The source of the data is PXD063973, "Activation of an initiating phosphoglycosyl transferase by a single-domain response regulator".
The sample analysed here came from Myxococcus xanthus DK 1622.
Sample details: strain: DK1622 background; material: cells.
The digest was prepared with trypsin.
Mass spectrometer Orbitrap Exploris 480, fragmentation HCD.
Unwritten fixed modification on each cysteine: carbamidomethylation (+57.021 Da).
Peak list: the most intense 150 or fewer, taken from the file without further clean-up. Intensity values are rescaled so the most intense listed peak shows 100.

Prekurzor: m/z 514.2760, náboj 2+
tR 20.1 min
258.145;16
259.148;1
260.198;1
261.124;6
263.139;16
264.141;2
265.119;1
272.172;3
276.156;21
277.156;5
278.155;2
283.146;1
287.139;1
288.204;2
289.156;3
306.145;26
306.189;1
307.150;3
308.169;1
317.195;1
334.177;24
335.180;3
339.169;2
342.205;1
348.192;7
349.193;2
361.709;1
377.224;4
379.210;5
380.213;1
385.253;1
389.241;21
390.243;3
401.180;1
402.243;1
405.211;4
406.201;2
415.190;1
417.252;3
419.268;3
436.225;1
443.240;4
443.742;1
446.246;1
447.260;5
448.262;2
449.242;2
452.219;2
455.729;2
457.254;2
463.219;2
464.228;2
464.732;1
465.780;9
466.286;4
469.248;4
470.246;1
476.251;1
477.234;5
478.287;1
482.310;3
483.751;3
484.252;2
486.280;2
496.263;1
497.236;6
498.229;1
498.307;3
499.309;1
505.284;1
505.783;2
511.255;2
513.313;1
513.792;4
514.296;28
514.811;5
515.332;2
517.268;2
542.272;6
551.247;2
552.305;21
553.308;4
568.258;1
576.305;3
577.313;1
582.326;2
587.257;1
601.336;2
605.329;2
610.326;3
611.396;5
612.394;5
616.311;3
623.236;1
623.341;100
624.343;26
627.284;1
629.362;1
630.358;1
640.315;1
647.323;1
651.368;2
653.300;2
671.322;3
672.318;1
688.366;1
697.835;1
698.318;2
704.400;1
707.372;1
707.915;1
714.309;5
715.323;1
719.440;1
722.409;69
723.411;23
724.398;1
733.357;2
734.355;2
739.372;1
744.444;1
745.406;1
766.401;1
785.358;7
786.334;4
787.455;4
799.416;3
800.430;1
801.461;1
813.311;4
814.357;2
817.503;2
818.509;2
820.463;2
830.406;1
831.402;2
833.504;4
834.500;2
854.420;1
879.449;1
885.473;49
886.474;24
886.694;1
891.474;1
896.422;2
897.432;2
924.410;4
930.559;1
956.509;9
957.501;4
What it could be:
1. AAYVAYIEK (prob. 99%)
Modifications: none
Theoretical neutral mass: 1026.5386 Da
Backbone bonds with an ion: 7 of 8
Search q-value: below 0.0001
Fragment annotation:
258.145  y2-H2O
259.148  y2-H2O isotope
263.139  int YV
264.141  int YV isotope
276.156  y2
277.156  int YI
306.145  b3
307.150  b3 isotope
334.177  int AYV
335.180  int AYV isotope
348.192  int AYI
349.193  int AYI isotope
361.709  y6++
389.241  y3
390.243  y3 isotope
405.211  b4
443.240  y7++
443.742  y7++ isotope
447.260  int VAYI
448.262  int VAYI isotope
476.251  b5
477.234  int AYIE
552.305  y4
553.308  y4 isotope
605.329  y5-H2O
623.341  y5
624.343  y5 isotope
704.400  y6-H2O
722.409  y6
723.411  y6 isotope
885.473  y7
886.474  y7 isotope
956.509  y8